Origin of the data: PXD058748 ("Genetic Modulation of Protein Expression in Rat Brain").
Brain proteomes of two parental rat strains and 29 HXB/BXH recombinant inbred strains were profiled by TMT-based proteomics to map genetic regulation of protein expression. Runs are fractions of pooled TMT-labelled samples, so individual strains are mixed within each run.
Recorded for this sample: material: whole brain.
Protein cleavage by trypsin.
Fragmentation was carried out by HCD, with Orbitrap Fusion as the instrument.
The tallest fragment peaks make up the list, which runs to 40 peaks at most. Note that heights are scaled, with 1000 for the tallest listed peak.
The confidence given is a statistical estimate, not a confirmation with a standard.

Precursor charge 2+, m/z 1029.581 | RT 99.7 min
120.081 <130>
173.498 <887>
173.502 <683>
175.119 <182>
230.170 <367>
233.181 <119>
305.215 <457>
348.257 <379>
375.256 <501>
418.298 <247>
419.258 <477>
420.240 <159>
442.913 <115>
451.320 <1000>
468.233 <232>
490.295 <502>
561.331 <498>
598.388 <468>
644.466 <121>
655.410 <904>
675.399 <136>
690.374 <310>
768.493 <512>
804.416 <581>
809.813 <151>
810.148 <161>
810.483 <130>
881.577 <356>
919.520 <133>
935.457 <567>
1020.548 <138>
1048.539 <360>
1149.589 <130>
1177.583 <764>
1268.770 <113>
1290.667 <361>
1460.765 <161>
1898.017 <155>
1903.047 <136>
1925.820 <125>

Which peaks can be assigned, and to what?
451.320 [y1], 598.388 [y2], 655.410 [y3], 768.493 [y4], 881.577 [y5], 419.258 [b1], 490.295 [b2], 561.331 [b3], 690.374 [b4], 804.416 [b5], 935.457 [b6], 1048.539 [b7], 1177.583 [b8], 1290.667 [b9], 1460.765 [b11], 1020.548 [a7], 1149.589 [a8], 120.081 [F immonium], 305.215 [tag ion]

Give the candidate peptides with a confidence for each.
[TMTpro]-NAAENMLEILGFK[TMTpro] - almost certain